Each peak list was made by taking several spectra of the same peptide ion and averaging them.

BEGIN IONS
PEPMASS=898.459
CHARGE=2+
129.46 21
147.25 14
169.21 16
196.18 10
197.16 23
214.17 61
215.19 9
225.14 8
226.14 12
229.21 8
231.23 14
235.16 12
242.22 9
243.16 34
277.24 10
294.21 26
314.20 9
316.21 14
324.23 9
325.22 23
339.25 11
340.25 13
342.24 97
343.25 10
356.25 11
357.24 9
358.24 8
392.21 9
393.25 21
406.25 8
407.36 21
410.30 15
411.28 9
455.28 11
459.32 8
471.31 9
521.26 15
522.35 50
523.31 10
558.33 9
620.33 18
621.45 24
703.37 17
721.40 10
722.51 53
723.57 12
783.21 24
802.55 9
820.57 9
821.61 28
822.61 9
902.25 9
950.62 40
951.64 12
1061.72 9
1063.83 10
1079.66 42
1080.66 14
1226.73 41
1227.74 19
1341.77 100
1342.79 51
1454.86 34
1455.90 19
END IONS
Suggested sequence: VNQIDFEEVTVDLFK (near certain, 99%)
Modifications: none | Chemical formula: C82H126N18O27 | Bond coverage: 13 of 14
Fragment annotation: 147.25 y(1) | 196.18 b(2)-H2O | 197.16 b(2)-NH3 | 214.17 b(2) | 277.24 y(2)-NH3 | 294.21 y(2) | 314.20 a(3) | 324.23 b(3)-H2O | 325.22 b(3)-NH3 | 342.24 b(3) | 407.36 y(3) | 455.28 b(4) | 522.35 y(4) | 523.31 y(4)+i | 621.45 y(5) | 722.51 y(6) | 723.57 y(6)+i | 821.61 y(7) | 822.61 y(7)+i | 950.62 y(8) | 951.64 y(8)+i | 1079.66 y(9) | 1080.66 y(9)+i | 1226.73 y(10) | 1227.74 y(10)+i | 1341.77 y(11) | 1342.79 y(11)+i | 1454.86 y(12) | 1455.90 y(12)+i

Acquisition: Organism of origin: Zea mays. Fragmentation by HCD. Fragment tolerance: 0.5 m/z.